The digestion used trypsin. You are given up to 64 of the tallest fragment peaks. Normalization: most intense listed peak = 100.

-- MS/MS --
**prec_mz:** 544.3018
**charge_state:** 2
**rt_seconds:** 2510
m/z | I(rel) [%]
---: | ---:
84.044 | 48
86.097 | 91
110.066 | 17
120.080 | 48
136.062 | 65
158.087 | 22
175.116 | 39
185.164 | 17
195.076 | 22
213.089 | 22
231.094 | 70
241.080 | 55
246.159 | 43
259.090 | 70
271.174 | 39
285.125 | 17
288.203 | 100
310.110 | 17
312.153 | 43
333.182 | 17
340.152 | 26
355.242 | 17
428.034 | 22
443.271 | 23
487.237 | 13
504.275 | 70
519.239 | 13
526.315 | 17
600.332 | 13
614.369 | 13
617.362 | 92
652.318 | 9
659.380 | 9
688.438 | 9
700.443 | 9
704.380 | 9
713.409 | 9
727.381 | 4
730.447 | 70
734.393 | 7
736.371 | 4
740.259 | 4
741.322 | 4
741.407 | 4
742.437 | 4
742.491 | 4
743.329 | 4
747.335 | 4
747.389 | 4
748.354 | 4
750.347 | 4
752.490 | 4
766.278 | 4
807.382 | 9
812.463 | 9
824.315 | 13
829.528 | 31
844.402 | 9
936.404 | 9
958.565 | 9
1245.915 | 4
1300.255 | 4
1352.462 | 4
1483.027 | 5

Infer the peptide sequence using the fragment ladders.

Precursor m/z 544.3018 at 2+ works out to 1086.589 Da neutral mass.

In the y series, reading runs from the C-terminus and begins at water plus a proton (19.018):
y1 175.116: +156.098 = R
y2 288.203: +113.087 = L/I
y4 504.275: +216.072 = a mass that would fit D + T, or E + S
y5 617.362: +113.087 = L/I
y6 730.447: +113.085 = L/I
y7 829.528: +99.081 = V
y8 958.565: +129.037 = E
Subtracting the last y ion from MH+: 129.03 = E

Sequence with mass gaps: EEVLL{216.072}LR. Read L as L or I.

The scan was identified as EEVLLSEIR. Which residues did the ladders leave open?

216.072 Da is SE, whose residues add up to 216.075.
Total: 1086.592 Da calculated, 1086.589 Da from the precursor.

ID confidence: 0.99
Fragment matches:
ion	m/z
y1	175.116
y2	288.203
y4	504.275
y5	617.362
y6	730.447
y7	829.528
y8	958.565
b2	259.090
y1-17	158.087
y2-17	271.174
y4-17	487.237
y5-17	600.332
y6-17	713.409
y7-17	812.463
b2-18	241.080
b3-18	340.152
a2	231.094
immonium E-18	84.044
immonium L/I	86.097